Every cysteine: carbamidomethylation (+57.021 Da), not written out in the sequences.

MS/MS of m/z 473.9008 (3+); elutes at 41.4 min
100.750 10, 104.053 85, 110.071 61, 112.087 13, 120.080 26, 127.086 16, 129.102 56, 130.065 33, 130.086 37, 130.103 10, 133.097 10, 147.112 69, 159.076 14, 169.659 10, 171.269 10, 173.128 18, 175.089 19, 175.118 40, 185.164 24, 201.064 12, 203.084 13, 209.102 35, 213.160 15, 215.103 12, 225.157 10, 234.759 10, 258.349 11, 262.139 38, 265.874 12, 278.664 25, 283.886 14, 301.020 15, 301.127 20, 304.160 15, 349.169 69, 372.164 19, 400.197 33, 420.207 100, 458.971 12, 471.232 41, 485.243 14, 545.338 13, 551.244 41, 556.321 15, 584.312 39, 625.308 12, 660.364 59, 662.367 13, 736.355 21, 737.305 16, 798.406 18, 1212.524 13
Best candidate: VYHALVDAMASDK (confidence 0.99)
Elemental formula: C62H98N16O20S | Error: -4.1 ppm | Intensity explained: 65% | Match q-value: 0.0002
Fragment assignments: 147.112 (y1 +K); 262.139 (y2 +D); 349.169 (y3 +S); 175.089 (y3(2+)); 420.207 (y4 +A); 551.244 (y5 +M); 737.305 (y7 +DA); 400.197 (b3 +VYH); 471.232 (b4 +A); 584.312 (b5 +L); 798.406 (b7 +VD); 129.102 (y1-18); 130.086 (y1-17); 556.321 (a5); 159.076 (internal AS); 185.164 (internal LV-28); 203.084 (internal AM); 209.102 (internal HA); 213.160 (internal LV); 215.103 (internal VD); 301.127 (internal YH); 372.164 (internal YHA); 104.053 (M immonium); 110.071 (H immonium)

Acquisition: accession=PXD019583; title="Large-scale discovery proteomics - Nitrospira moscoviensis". This sample is of Nitrospira moscoviensis origin. Experimental condition: run type: fraction series; strain: M-1; genome: NZ_CP011801.1; material: cells; medium: NOB mineral salts medium with nitrite; setting: membrane bioreactor, steady state; extract: soluble protein fraction, high pH reversed-phase fractionated; fraction: high pH fraction 5. Protease for the digest: trypsin. MS instrument: Q Exactive.